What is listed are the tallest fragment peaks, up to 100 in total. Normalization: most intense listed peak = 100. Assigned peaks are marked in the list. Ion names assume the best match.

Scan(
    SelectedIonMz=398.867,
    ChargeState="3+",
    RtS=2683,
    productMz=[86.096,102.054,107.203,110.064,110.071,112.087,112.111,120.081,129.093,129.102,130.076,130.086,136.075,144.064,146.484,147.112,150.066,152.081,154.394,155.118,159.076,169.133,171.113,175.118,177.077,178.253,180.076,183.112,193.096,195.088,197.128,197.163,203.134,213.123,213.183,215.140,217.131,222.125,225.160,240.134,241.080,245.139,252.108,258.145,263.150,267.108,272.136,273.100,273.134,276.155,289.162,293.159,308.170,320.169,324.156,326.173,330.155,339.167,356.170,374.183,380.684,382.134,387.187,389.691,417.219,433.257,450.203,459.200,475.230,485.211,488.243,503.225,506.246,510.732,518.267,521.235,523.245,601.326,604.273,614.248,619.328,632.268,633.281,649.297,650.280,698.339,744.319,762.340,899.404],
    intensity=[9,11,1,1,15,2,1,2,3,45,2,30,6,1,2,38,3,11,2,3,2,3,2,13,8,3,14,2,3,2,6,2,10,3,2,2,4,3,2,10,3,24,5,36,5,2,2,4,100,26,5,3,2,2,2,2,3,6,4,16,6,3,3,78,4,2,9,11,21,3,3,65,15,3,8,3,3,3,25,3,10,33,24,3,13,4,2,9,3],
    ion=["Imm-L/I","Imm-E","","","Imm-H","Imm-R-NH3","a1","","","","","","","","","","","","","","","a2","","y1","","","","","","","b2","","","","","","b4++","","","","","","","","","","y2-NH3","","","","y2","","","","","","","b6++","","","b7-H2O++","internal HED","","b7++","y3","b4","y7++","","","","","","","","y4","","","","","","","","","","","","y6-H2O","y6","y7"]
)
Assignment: [+26.0157]-LGVHEDTQNR
Estimated probability: 80%
Runners-up: anything else (20%)

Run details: The protein sample was treated with trypsin for digestion. Ions fragmented via HCD.